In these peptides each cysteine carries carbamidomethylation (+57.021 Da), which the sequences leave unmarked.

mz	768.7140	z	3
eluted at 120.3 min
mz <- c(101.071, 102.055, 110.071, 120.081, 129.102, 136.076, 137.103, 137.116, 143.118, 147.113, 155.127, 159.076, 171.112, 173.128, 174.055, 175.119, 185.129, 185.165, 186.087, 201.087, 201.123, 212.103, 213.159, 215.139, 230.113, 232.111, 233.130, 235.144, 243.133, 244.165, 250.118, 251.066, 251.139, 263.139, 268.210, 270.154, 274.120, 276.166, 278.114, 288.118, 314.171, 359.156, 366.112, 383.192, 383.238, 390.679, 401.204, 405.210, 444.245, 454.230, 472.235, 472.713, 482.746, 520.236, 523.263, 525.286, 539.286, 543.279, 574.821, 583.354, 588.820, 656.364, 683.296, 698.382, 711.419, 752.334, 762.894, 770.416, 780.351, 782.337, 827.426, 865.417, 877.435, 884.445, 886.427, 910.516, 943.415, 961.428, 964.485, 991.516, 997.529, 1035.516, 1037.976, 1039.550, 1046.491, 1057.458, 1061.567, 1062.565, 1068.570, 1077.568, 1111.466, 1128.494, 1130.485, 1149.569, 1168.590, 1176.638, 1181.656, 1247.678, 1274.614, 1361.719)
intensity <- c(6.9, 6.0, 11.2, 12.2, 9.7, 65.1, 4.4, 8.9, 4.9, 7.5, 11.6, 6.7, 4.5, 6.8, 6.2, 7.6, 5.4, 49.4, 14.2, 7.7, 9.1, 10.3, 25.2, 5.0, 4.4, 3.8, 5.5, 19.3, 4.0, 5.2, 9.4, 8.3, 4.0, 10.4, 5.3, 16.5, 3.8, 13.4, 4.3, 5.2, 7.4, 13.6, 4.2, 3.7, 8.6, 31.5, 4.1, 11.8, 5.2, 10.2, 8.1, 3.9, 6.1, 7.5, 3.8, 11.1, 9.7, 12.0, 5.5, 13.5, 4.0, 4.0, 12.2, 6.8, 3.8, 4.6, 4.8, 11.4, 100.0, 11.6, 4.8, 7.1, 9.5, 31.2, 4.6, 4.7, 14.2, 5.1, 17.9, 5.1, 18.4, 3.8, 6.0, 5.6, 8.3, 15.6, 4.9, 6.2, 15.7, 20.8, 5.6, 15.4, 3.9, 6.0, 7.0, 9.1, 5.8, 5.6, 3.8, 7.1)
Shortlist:
- VLSANLHGGDLVANYPYDETR - 0.99
Chemical formula: C101H154N28O34
Calculated mass: 2303.1182 Da
Bonds covered: 12 of 20
From protein: Carboxypeptidase E (CPE, P16870)
Organism: Homo sapiens
Observed mass: 2303.120 Da
Order not fixed by the main ion series: V1-L2, S3-D10
Assignments: 102.055 = E immonium | 110.071 = H immonium | 136.076 = Y immonium | 143.118 = internal-VA-CO | 159.076 = internal-SA | 171.112 = internal-VA | 173.128 = internal-LS-CO | 175.119 = y1 | 185.165 = a2 | 186.087 = internal-AN | 201.123 = internal-LS | 213.159 = b2 | 250.118 = internal-NY-CO | 276.166 = y2 | 278.114 = internal-NY | 390.679 = y6 2+ | 405.210 = y3 | 482.746 = b10 2+ | 520.236 = y4 | 539.286 = b11 2+ | 588.820 = b12 2+ | 683.296 = y5 | 762.894 = b15 2+ | 780.351 = y6 | 884.445 = b17-NH3 2+ | 943.415 = y7 | 964.485 = b10 | 1037.976 = y19-NH3 2+ | 1046.491 = y19 2+ | 1057.458 = y8 | 1077.568 = b11 | 1111.466 = y9-NH3 | 1128.494 = y9 | 1176.638 = b12 | 1247.678 = b13 | 1361.719 = b14

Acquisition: Sample: Homo sapiens. Experimental condition: material: prostate tissue (FFPE radical prostatectomy); extract: whole cell protein extract, SAX fractionated; method: Super-SILAC spike-in reference, Q Exactive. Precursors were fragmented using HCD.